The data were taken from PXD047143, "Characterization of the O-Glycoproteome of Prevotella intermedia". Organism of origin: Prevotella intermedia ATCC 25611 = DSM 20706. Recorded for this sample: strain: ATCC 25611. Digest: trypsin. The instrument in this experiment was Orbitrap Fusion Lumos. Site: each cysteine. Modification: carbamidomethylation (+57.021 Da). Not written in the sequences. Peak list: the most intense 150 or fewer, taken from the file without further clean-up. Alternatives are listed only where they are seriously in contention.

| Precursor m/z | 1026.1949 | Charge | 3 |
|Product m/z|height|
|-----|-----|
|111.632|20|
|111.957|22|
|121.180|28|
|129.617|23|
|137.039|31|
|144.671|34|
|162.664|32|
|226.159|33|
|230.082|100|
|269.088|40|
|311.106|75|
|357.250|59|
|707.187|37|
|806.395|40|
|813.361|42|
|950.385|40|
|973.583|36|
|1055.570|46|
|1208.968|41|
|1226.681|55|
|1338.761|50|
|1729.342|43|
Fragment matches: 357.250 = y3 +PLK, 1055.570 = y10, 1338.761 = y13 +IGL, 311.106 = b2 +YM(ox), 813.361 = b13++
Putative peptide: YM(ox)PPKLENPFDNYIIGLDEGAVNIPLK [unlikely]; alternatively YM(ox)PPKLENPFDNYILGLDEGAVNIPLK [unlikely]
Mass alone cannot separate the I and L versions.